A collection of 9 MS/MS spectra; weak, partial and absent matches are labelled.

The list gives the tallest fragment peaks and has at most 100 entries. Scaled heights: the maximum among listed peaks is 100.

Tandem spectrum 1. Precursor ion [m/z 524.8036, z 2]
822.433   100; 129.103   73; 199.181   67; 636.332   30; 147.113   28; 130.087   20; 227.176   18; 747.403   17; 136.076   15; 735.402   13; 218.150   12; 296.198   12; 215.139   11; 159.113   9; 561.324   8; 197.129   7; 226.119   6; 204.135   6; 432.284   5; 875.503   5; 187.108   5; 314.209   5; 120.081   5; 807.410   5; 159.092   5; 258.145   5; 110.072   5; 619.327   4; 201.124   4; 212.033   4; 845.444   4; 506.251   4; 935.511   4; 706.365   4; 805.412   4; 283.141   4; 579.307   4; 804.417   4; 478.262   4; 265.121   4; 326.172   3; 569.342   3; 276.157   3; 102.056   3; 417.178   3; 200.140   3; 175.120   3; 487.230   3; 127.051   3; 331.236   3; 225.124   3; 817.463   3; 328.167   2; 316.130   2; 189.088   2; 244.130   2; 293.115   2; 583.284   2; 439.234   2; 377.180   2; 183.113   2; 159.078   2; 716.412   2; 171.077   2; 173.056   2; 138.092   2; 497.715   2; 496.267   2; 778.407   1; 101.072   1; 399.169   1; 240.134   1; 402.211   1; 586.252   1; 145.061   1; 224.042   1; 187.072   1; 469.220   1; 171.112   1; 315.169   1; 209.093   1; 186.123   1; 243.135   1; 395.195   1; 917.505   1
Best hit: IISVGTTSTR[+14.0157] (55%)
Annotation:
- internal-GT, 159.078
- internal-SV-CO, 159.113
- internal-TS-H2O, 171.077
- internal-IS-H2O, 183.113
- internal-SV, 187.108
- internal-TS, 189.088
- a2, 199.181
- internal-IS, 201.124
- internal-SVG-H2O, 226.119
- b2, 227.176
- internal-VGT-H2O, 240.134
- internal-SVG, 244.130
- internal-VGT, 258.145
- b3-H2O, 296.198
- b3, 314.209
- y4, 478.262
- y5, 579.307
- y6, 636.332
- y7, 735.402
- y8-H2O, 804.417
- y8-NH3, 805.412
- y8, 822.433
- y9-H2O, 917.505
- y9, 935.511

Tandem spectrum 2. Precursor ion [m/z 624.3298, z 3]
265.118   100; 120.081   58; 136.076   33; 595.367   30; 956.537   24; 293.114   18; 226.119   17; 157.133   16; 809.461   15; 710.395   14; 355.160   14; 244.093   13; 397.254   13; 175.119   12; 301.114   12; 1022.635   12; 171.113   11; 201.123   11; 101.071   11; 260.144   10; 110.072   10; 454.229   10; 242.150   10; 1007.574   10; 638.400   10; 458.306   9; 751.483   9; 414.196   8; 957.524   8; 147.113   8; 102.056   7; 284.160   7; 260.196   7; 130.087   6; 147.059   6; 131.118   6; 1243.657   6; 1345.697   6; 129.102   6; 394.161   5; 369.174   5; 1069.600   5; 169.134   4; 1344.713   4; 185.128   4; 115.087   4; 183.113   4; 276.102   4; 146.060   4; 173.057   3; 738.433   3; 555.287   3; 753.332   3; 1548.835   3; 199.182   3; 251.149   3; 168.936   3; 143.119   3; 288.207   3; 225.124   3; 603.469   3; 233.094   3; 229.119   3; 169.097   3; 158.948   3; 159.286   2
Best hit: IGDQLTC[+71.0371]IFVDHGLLR (90%)
Protein: GMP synthase [glutamine-hydrolyzing] (guaA, P29727)
Annotation:
- Imm-Q, 101.071
- Imm-H, 110.072
- Imm-F, 120.081
- a2, 143.119
- b2, 171.113
- y1, 175.119
- y2, 288.207
- internal-GDQ, 301.114
- b4, 414.196
- y4, 458.306
- y5, 595.367
- y6, 710.395
- y7, 809.461
- y8, 956.537
- y9, 1069.600
- y10, 1243.657
- y11, 1344.713

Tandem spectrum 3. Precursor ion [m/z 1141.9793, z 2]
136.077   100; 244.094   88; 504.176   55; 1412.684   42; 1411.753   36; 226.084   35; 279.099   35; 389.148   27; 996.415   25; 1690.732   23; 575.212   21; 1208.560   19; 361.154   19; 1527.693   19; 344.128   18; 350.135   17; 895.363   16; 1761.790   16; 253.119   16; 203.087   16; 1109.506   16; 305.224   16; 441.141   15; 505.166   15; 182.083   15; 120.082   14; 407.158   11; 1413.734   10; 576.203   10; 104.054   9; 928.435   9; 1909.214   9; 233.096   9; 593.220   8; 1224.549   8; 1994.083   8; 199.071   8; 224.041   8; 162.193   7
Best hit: ENYDAYDGFVITHGTDTMAY (99%)
Molecular formula: C101H139N23O36S | Matched intensity: 75% | Bonds covered: 11 of 19 | Protein: L-asparaginase 1 (ansA, P26900)
Annotation:
- Imm-M, 104.054
- Imm-F, 120.082
- Imm-Y, 136.077
- y1, 182.083
- internal-MA, 203.087
- b2-H2O, 226.084
- internal-TM, 233.096
- b2, 244.094
- y2, 253.119
- internal-YD, 279.099
- internal-YDA, 350.135
- b3-H2O, 389.148
- b3, 407.158
- b4-H2O, 504.176
- b4-NH3, 505.166
- b5-H2O, 575.212
- b5-NH3, 576.203
- b5, 593.220
- y8, 895.363
- y9, 996.415
- y10, 1109.506
- y11, 1208.560
- y14, 1527.693
- y15, 1690.732
- y16, 1761.790

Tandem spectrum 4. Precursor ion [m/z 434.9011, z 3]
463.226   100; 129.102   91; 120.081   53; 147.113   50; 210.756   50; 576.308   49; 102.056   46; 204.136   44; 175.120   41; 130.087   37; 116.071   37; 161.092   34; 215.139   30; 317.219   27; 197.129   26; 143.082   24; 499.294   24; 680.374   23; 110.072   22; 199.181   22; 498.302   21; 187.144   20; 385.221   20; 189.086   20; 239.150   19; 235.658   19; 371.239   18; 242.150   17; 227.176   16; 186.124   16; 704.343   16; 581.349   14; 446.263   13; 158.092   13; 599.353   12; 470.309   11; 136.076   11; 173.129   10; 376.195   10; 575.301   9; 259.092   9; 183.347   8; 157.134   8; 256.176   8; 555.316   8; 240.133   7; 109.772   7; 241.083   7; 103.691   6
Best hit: no reliable match

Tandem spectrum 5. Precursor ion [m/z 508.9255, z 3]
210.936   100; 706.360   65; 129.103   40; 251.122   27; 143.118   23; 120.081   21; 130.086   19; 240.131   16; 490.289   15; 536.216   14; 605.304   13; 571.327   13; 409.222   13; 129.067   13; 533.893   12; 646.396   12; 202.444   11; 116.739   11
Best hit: MFEQLGITDE[+14.0157]SLK (35%)
Annotation:
- Imm-F, 120.081
- y1-H2O, 129.103
- y1-NH3, 130.086
- a2, 251.122
- y4, 490.289
- b4, 536.216
- y5, 605.304
- y6, 706.360

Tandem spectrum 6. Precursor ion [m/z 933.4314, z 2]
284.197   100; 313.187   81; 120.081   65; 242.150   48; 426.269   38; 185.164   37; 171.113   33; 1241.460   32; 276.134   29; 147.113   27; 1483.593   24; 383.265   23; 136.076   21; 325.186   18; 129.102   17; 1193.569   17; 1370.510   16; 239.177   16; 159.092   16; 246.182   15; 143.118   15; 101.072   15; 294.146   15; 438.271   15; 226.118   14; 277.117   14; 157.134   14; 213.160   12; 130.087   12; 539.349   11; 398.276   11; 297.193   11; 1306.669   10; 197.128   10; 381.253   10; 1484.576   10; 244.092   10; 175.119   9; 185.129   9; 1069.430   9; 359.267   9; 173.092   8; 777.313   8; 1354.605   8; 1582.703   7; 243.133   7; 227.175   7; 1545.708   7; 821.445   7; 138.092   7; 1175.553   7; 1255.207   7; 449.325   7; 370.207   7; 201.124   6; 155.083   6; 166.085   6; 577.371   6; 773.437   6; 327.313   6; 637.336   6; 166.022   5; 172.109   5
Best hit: GILVLEGDYEAGDAFQF with a sodium ion in place of a proton (+21.982 Da) (unlocalised) (90%)
Protein: Putative tRNA-binding protein YtpR (ytpR, O34943)
Annotation:
- Imm-Q, 101.072
- Imm-F, 120.081
- Imm-Y, 136.076
- a2, 143.118
- y1, 166.085
- b2, 171.113
- y2-H2O, 276.134
- y2-NH3, 277.117
- b3, 284.197
- y2, 294.146
- b4, 383.265
- y7, 777.313
- y9, 1069.430
- y11, 1241.460
- b13, 1354.605
- y12, 1370.510
- y13, 1483.593

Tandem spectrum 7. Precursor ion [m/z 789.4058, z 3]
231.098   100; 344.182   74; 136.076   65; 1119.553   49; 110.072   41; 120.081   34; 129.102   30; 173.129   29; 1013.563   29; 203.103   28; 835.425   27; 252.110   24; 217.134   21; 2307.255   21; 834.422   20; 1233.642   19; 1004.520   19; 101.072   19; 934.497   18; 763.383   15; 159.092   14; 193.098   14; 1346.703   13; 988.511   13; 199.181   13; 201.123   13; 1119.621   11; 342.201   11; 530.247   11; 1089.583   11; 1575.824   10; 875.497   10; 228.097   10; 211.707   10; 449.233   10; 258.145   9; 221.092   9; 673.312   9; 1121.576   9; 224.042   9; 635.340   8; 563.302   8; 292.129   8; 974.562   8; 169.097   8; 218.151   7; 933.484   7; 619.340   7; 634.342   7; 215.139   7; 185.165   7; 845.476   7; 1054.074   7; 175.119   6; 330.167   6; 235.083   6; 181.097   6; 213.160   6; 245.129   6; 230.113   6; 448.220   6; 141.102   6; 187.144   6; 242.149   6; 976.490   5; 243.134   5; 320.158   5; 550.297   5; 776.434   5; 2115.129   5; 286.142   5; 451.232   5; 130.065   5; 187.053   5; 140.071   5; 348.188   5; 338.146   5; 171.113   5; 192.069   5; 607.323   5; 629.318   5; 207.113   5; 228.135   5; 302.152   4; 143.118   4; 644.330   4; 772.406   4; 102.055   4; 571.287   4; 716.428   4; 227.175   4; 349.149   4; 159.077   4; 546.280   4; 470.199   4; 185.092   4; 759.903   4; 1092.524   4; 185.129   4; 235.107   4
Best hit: NHHEFVSGLAYHVVSMLNLAK (70%)
Annotation:
- Imm-E, 102.055
- Imm-H, 110.072
- Imm-F, 120.081
- y1-H2O, 129.102
- Imm-Y, 136.076
- y2-NH3, 201.123
- y2, 218.151
- b2-NH3, 235.083
- b2, 252.110
- y7, 776.434
- y8, 875.497
- b10, 1092.524

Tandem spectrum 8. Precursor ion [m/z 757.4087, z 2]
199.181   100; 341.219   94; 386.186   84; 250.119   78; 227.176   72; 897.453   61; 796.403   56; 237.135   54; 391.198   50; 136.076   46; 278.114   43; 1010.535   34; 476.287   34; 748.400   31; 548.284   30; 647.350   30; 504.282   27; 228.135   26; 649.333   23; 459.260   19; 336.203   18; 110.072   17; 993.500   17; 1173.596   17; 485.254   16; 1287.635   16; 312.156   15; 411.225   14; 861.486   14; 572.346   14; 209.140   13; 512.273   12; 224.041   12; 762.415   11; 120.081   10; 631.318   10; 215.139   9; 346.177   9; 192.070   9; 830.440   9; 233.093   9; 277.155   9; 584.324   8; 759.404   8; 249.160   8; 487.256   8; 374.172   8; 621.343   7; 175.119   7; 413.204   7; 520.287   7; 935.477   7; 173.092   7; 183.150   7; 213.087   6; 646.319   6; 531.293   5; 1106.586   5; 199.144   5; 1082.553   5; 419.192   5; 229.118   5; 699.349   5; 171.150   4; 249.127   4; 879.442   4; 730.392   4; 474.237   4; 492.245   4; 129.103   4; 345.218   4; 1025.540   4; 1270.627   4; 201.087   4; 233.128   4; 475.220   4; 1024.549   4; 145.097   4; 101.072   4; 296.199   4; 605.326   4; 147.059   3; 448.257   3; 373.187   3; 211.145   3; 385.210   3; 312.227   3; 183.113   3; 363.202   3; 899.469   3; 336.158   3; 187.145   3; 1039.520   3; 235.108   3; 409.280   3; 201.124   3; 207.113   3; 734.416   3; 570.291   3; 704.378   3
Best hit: LLNYITPDVVHVM (99%)
Molecular formula: C70H112N16O19S | Matched intensity: 76% | Bonds covered: 10 of 12 | Protein: Vegetative protein 296 (sufC, P80866)
Annotation:
- Imm-H, 110.072
- Imm-Y, 136.076
- internal-VV-CO, 171.150
- internal-IT-CO, 187.145
- internal-VV, 199.144
- a2, 199.181
- internal-VH-CO, 209.140
- internal-PD, 213.087
- internal-IT, 215.139
- b2, 227.176
- internal-LN, 228.135
- internal-VH, 237.135
- y2, 249.127
- internal-YI-CO, 249.160
- internal-NY-CO, 250.119
- internal-YI, 277.155
- internal-NY, 278.114
- internal-PDV, 312.156
- internal-VVH, 336.203
- b3, 341.219
- y3, 386.186
- internal-LNY, 391.198
- internal-PDVV, 411.225
- internal-TPDV, 413.204
- a4, 476.287
- y4, 485.254
- b4-NH3, 487.256
- internal-NYIT, 492.245
- b4, 504.282
- internal-PDVVH, 548.284
- y5, 584.324
- internal-PDVVHV, 647.350
- y6, 699.349
- parent-H2O++, 748.400
- y7, 796.403
- y8-H2O, 879.442
- y8, 897.453
- y9, 1010.535
- y10, 1173.596
- y11, 1287.635

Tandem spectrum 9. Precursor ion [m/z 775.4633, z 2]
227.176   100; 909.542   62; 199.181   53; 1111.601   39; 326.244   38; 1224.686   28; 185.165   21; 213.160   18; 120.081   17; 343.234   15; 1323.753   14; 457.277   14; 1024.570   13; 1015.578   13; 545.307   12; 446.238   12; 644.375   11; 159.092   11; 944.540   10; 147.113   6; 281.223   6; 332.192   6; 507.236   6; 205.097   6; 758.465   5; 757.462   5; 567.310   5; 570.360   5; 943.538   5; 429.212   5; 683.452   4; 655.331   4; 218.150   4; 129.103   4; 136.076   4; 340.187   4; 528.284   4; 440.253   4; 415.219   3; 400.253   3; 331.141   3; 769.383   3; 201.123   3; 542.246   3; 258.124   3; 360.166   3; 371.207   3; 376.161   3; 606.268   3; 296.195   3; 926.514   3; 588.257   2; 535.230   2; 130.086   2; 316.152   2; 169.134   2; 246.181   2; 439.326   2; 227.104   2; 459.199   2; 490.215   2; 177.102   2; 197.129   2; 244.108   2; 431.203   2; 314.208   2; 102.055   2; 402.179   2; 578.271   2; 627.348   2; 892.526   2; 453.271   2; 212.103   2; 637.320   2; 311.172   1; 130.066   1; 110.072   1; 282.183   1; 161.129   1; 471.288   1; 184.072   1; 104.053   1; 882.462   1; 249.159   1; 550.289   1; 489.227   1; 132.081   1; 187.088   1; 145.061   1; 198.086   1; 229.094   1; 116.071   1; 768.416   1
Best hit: LLVLSDPELLNPVK (99%)
Molecular formula: C72H124N16O21 | Matched intensity: 67% | Bonds covered: 11 of 13 | Protein: Phosphoenolpyruvate-protein phosphotransferase (ptsI, P08838)
Annotation:
- Imm-E, 102.055
- y1-H2O, 129.103
- y1-NH3, 130.086
- y1, 147.113
- internal-PV-CO, 169.134
- internal-LV-CO, 185.165
- internal-PV, 197.129
- a2, 199.181
- internal-LS, 201.123
- internal-NP, 212.103
- internal-LV, 213.160
- internal-PE, 227.104
- b2, 227.176
- y2, 246.181
- internal-NPV, 311.172
- internal-LSD, 316.152
- b3, 326.244
- internal-PEL, 340.187
- y3, 343.234
- internal-VLSD, 415.219
- b4, 439.326
- y4-NH3, 440.253
- internal-PELL, 453.271
- y4, 457.277
- y5, 570.360
- y6, 683.452
- y8, 909.542
- y9, 1024.570
- y10, 1111.601
- y11, 1224.686
- y12, 1323.753

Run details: The biological material was derived from Bacillus subtilis subsp. subtilis str. 168. The peptides result from digestion with trypsin. Instrument of acquisition: Q Exactive.